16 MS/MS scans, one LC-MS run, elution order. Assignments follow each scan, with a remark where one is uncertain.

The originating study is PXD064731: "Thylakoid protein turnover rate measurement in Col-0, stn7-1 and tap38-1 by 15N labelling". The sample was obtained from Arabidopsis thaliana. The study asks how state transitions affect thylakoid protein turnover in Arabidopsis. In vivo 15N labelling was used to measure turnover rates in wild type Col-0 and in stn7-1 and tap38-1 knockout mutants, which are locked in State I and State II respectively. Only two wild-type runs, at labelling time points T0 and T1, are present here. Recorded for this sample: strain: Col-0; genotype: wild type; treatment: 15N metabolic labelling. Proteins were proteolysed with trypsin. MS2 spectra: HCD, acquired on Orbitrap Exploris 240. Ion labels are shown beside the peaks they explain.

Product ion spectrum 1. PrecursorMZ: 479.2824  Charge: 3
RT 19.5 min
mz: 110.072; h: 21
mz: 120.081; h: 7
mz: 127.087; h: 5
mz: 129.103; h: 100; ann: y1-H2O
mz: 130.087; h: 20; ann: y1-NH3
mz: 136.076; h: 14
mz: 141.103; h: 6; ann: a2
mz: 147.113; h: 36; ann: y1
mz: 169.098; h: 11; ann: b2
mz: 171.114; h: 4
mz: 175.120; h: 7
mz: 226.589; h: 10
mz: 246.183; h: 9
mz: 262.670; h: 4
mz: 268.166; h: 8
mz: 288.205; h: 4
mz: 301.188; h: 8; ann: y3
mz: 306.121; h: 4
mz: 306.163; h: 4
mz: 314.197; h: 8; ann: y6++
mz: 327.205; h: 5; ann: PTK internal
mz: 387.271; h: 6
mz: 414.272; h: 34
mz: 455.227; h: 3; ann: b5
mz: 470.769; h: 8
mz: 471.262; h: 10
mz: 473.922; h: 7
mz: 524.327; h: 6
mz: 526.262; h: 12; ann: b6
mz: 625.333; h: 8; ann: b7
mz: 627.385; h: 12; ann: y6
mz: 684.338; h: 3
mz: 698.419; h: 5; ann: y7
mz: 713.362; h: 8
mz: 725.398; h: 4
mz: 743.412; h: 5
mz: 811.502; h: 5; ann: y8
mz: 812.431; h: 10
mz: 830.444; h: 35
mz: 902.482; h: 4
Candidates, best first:
1. PAASQAVLAPTKPGK [0.99]
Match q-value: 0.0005
Residues whose order the peaks leave open: P1-A2, A3-Q5, P10-K12, P13-G14

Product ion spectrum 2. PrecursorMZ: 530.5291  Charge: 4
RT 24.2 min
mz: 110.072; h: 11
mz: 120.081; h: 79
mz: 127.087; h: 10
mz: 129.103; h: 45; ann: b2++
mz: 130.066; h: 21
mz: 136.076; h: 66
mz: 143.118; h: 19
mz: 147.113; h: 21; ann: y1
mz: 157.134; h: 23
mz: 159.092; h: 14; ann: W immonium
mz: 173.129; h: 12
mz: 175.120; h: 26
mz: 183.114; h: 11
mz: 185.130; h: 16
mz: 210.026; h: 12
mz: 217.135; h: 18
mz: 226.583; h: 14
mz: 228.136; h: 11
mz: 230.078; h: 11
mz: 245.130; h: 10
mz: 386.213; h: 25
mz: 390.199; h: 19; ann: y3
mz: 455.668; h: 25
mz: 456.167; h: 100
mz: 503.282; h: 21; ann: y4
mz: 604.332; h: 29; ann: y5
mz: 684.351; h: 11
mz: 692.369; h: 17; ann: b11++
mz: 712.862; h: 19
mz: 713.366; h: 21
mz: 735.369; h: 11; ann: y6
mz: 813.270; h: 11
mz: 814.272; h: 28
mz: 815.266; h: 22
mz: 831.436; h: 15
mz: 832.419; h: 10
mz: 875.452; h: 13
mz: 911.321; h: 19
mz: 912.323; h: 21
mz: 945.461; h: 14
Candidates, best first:
1. KKETVQKPWEEMTLNEK isolated at M+1 [0.90]
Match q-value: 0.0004
Residues whose order the peaks leave open: E3-E11, N15-E16

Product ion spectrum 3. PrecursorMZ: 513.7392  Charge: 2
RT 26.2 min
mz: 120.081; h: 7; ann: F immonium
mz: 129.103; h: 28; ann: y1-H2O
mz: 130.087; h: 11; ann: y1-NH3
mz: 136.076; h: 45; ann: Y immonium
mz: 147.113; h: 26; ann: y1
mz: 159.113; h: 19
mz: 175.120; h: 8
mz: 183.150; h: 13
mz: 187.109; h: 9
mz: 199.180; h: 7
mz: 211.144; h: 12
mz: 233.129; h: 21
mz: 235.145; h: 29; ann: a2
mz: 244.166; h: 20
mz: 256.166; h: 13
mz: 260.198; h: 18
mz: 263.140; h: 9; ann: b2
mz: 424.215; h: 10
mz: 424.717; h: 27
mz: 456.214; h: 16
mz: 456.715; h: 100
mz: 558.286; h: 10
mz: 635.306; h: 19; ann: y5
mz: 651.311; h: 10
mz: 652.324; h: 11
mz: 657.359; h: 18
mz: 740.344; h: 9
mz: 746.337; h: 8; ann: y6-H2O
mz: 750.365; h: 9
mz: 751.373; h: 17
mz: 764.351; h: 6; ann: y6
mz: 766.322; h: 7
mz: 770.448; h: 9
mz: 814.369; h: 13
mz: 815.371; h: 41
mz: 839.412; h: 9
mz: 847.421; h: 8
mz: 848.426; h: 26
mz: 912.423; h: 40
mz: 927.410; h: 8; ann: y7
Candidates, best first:
1. VYEPDFEK [0.90]
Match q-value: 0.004
Residues whose order the peaks leave open: P4-E7

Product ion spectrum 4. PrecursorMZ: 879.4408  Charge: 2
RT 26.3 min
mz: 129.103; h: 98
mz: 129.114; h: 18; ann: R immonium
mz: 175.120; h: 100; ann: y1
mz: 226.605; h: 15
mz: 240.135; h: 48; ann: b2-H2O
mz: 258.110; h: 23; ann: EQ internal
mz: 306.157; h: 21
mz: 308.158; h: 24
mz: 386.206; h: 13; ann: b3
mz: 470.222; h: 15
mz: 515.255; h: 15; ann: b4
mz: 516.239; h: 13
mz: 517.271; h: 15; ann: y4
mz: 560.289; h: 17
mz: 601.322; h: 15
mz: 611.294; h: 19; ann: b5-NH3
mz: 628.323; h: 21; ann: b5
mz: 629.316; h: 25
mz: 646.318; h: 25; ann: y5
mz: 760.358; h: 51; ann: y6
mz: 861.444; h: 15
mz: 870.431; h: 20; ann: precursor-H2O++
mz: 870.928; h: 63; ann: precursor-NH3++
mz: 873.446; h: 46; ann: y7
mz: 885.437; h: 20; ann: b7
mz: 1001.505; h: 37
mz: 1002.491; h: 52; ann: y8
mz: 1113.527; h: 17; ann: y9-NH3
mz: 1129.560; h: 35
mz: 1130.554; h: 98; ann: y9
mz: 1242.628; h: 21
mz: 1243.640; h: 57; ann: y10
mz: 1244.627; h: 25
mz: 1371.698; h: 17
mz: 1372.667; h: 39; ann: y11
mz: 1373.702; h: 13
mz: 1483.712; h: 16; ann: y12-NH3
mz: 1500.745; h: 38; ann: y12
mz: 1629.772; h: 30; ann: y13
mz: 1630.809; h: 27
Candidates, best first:
1. KEQEIQQ[Deamidated]LNENLDR [0.80]
2. KEQEIQ[Deamidated]QLNENLDR [0.15]
Same sequence; the site is what is uncertain.

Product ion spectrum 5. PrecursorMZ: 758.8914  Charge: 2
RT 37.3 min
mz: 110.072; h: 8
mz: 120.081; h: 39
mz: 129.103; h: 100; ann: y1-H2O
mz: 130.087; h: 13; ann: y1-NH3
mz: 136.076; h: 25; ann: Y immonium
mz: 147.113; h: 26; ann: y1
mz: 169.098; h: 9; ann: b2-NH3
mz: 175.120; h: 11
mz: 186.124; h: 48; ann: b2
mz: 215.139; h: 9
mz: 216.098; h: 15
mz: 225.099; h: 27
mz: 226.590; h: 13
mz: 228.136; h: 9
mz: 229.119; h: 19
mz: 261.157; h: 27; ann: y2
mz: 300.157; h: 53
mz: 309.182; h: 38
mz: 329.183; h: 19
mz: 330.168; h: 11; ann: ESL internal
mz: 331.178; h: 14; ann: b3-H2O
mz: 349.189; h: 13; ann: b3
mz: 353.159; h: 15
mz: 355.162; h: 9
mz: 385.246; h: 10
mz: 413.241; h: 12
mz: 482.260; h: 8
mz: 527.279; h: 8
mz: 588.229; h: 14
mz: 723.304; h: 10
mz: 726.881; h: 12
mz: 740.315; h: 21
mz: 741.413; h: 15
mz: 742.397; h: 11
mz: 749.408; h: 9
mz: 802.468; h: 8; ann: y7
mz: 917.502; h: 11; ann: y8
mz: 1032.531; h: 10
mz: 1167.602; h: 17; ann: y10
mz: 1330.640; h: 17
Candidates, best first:
1. GKYSYDVESLINK isolated at M+1 [0.99]
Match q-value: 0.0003
Residues whose order the peaks leave open: G1-K2, S4-Y5, V7-I11

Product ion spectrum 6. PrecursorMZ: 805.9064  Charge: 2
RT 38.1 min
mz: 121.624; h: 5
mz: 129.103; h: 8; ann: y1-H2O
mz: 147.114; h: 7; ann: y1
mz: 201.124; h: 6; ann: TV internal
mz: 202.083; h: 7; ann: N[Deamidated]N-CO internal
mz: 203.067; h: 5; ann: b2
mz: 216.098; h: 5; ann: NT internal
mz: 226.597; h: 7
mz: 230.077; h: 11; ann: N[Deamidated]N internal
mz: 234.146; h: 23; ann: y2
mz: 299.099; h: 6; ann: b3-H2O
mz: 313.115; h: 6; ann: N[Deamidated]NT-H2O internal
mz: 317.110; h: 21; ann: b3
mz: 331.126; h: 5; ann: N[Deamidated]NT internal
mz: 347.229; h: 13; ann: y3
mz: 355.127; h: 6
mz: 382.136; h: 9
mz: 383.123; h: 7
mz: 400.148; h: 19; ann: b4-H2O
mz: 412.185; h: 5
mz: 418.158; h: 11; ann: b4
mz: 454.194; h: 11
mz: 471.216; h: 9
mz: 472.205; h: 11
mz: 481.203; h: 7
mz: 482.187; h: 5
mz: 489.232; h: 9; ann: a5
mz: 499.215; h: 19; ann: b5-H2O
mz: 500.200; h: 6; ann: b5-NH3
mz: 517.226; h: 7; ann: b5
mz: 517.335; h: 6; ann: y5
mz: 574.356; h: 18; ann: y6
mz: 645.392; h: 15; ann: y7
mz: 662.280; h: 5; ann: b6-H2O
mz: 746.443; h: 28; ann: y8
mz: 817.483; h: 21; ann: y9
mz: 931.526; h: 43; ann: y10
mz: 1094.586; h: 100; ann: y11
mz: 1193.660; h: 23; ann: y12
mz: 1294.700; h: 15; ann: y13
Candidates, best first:
1. SN[Deamidated]NTVYNATAGGIISK [0.65]
2. SNN[Deamidated]TVYNATAGGIISK [0.35]
Same sequence; the site is what is uncertain.

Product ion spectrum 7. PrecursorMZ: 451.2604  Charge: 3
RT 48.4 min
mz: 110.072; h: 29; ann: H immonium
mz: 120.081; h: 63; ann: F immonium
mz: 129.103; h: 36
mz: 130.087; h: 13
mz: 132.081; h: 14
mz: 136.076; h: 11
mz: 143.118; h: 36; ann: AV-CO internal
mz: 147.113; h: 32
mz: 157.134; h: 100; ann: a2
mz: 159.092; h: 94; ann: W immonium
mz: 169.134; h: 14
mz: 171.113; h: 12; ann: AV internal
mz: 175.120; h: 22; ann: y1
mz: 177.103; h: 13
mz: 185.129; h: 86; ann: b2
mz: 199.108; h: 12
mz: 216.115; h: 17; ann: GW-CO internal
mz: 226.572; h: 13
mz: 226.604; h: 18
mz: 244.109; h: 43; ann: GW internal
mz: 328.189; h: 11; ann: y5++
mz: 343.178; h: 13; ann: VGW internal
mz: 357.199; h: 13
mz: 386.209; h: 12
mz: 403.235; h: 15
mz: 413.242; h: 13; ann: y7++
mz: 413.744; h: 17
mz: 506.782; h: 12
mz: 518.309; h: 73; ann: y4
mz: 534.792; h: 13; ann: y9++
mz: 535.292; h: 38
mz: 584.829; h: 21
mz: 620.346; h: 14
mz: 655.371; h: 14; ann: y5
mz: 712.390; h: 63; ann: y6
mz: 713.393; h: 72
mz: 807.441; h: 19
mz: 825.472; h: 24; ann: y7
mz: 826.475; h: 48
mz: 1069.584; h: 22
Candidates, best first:
1. IAVGWLGHPVFR [0.99]
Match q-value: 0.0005
Protein match: Photosystem II CP47 reaction center protein (psbB, P56777)
Protein positions: 336-347
Residues whose order the peaks leave open: I1-A2, G4-W5, P9-F11

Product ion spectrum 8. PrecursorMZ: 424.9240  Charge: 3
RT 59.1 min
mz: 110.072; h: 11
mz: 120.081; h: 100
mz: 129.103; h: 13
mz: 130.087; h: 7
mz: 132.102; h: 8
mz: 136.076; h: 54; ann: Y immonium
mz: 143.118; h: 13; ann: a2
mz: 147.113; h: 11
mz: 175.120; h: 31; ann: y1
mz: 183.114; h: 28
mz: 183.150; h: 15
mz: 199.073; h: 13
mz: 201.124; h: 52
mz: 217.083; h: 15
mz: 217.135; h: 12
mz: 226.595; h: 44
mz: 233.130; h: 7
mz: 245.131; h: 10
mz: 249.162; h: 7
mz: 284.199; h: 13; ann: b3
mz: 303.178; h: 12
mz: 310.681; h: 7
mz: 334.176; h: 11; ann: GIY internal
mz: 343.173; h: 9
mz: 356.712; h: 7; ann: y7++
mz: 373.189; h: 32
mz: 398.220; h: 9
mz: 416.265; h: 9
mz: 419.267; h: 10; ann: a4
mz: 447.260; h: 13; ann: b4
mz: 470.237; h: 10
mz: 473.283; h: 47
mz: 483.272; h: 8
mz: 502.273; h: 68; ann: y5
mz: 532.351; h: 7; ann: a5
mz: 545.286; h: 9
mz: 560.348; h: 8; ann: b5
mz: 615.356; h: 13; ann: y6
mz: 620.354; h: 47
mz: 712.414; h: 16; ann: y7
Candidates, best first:
1. LGIYIPLGGVNR isolated at M+1 [0.99]
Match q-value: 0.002
Residues whose order the peaks leave open: L1-I3, G8-N11

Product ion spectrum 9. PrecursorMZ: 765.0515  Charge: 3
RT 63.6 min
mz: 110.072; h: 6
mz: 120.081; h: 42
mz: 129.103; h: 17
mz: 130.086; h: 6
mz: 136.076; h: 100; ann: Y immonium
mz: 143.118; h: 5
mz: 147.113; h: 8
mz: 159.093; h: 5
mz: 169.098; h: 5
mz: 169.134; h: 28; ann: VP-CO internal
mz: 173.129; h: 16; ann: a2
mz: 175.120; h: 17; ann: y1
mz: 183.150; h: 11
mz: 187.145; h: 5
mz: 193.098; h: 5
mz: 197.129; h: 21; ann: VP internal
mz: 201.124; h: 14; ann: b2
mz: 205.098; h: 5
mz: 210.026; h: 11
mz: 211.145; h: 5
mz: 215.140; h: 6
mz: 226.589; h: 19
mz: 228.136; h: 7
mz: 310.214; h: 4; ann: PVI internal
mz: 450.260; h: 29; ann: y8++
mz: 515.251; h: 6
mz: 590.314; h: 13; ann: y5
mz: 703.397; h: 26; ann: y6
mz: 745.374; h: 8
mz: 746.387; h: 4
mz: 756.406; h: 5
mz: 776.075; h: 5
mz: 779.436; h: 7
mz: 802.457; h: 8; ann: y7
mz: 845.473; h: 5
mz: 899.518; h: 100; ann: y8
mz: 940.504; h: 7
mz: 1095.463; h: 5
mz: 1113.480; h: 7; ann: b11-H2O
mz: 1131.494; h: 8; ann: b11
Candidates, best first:
1. TVGNEVDEETGYVPVIC[Carbamidomethyl]AIAR isolated at M+1 [0.90]
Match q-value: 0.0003
Residues whose order the peaks leave open: T1-V2, G3-G11, Y12-V13, C17-A20

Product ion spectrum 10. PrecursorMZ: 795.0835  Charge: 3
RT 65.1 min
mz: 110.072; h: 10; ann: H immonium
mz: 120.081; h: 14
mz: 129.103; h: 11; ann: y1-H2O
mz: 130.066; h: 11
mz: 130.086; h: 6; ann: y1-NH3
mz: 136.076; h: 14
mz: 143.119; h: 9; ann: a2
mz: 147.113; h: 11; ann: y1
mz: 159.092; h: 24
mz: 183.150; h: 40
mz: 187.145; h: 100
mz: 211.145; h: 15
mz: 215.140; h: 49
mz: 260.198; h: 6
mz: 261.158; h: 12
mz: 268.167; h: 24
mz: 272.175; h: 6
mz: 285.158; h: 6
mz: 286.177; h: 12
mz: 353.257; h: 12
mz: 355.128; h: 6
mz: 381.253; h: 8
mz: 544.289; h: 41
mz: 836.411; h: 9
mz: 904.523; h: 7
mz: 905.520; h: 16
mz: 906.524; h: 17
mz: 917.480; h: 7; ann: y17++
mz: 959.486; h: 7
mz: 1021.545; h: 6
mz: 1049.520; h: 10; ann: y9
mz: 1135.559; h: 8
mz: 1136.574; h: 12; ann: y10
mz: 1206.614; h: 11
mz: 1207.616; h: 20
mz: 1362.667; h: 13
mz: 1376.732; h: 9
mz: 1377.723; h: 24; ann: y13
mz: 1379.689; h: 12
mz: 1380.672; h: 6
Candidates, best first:
1. AVEHLDDLLGALSELSDLHAHK [0.40]

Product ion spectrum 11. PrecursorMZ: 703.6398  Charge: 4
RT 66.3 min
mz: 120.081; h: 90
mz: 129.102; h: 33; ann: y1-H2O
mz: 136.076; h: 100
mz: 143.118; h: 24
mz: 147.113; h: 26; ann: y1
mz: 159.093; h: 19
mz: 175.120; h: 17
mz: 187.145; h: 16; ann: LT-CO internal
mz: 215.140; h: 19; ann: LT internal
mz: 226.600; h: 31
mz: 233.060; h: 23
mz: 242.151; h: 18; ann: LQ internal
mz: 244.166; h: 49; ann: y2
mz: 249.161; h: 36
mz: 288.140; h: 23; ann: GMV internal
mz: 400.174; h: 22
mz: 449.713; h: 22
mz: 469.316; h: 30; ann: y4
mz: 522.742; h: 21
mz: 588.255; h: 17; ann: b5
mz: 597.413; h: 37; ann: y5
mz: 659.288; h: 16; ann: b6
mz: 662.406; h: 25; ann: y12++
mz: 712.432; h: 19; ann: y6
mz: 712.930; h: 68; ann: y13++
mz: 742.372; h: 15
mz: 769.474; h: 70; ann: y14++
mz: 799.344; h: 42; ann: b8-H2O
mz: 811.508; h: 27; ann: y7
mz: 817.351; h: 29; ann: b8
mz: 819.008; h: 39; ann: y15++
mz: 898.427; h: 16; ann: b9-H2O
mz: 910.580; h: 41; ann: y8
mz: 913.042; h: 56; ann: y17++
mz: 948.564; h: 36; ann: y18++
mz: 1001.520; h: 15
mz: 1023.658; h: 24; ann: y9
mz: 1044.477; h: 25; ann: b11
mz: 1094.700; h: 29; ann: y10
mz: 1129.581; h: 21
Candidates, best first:
1. C[Carbamidomethyl]ALQN[Deamidated]AASVAGMVLTTQAIVVDKPKPK [0.45]
2. C[Carbamidomethyl]ALQ[Deamidated]NAASVAGMVLTTQAIVVDKPKPK [0.35]
Same sequence; the site is what is uncertain.

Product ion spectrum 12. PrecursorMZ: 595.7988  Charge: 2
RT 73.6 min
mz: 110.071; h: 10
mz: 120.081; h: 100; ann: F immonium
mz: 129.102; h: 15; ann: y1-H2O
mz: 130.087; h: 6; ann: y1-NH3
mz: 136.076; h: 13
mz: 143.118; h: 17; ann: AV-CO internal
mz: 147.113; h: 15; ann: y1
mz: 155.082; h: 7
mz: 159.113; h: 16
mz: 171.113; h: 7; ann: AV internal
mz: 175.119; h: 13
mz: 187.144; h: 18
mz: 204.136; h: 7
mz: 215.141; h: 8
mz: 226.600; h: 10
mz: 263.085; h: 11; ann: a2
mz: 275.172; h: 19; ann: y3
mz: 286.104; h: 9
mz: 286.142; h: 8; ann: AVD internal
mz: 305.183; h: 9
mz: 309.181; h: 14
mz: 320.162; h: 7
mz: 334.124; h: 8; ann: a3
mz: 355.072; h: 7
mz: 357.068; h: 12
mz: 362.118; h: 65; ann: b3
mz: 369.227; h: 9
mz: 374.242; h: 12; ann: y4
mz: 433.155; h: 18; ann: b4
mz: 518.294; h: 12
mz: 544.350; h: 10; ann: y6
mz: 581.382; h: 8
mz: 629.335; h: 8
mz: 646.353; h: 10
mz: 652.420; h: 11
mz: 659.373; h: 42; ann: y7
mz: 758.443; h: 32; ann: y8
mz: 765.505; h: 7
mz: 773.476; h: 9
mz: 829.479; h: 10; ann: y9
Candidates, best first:
1. C[Pyro-carbamidomethyl]FAAVDAVVGAK [0.70]

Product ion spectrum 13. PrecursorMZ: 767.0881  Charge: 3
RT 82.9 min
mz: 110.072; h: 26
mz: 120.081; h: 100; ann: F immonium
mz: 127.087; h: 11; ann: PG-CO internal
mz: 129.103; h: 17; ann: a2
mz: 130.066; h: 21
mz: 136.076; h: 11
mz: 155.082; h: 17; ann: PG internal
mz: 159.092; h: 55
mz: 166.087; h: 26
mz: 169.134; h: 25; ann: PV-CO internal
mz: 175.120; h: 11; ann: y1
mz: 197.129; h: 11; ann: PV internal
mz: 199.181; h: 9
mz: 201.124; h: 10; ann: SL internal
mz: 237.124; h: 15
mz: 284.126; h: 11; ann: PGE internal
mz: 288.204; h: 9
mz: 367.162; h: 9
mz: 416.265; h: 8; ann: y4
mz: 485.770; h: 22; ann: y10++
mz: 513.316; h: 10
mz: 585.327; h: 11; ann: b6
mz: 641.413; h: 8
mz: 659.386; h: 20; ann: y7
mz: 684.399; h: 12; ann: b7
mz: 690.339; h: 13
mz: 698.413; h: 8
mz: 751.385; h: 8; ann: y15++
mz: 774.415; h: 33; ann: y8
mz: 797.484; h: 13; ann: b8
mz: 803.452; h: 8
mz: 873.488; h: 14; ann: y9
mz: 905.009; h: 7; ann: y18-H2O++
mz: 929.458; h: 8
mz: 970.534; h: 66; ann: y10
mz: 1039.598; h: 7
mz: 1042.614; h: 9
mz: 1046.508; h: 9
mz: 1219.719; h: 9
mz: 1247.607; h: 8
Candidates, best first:
1. VGDSLLVLPGETFPVDGSVLAGR isolated at M+1 [0.90]
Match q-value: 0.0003
Residues whose order the peaks leave open: V1-L6, P9-F13, G17-V19, L20-G22

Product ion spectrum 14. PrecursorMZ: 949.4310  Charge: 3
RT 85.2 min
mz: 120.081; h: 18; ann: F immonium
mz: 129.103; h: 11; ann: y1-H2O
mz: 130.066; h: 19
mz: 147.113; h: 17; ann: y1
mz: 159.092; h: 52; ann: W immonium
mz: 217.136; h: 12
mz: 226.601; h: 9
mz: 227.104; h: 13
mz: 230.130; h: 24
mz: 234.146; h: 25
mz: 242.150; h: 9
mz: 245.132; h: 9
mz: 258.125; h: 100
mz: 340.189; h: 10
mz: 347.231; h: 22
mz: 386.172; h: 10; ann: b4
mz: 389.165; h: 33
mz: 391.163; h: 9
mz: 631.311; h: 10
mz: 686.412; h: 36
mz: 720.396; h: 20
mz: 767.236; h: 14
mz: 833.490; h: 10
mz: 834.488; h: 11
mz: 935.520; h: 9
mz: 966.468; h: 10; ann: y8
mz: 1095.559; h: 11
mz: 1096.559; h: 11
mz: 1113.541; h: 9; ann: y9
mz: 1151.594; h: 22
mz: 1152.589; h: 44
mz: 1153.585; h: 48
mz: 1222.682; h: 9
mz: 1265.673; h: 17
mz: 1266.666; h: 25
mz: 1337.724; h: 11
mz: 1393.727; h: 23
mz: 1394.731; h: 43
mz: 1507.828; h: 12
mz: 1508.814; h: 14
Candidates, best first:
1. GEQAIQQGDSEMAEAWFAQAAEYWK isolated at M+2 [0.60]

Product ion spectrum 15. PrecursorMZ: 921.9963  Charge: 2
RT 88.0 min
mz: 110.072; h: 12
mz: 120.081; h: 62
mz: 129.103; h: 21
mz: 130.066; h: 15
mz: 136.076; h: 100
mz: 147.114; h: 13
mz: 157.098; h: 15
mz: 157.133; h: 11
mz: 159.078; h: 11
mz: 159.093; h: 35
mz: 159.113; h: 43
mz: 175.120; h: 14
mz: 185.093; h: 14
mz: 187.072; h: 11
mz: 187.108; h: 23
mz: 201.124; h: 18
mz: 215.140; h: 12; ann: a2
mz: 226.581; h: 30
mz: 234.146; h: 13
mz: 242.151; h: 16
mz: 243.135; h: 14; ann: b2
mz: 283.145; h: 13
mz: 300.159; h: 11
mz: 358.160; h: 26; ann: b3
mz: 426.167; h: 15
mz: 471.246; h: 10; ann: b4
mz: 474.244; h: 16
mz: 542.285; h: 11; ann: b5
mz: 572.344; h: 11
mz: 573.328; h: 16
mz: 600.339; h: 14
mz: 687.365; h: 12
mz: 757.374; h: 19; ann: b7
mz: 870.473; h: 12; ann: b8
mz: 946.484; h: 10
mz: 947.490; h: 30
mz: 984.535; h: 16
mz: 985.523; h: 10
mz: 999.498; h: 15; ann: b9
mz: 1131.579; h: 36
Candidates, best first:
1. LEDIASQLELGEIQLAT [0.85]
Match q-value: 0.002
Protein match: ATP synthase subunit delta, chloroplastic (ATPD, Q9SSS9)
Protein positions: 218-234
Residues whose order the peaks leave open: L1-E2, S6-Q7, L10-T17

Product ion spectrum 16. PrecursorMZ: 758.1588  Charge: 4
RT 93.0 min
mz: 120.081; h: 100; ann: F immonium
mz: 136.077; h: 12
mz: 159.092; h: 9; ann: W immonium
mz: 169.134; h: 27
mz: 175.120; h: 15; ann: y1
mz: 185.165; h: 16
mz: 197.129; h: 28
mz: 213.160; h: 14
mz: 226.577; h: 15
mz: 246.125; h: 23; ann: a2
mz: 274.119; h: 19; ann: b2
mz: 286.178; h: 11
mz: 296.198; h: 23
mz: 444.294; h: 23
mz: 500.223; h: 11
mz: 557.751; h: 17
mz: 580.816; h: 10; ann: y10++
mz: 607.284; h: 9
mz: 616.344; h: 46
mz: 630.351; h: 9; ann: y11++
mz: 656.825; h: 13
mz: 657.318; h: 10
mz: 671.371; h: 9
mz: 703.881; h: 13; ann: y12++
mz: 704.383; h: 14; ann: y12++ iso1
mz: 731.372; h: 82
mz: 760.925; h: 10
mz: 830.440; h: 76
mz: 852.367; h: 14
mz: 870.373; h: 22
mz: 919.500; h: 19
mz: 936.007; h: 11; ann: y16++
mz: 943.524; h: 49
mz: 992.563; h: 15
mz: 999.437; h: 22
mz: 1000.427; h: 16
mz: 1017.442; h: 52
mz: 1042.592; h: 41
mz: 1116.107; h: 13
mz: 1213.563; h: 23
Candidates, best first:
1. SWLSTSHFVLGFFLFVGHLWHAGRAR isolated at M+1 [0.90]
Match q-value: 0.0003
Protein match: Photosystem II CP43 reaction center protein (psbC, P56778)
Protein positions: 424-449
Residues whose order the peaks leave open: S1-W2, L3-L10, G11-L14, G17-A25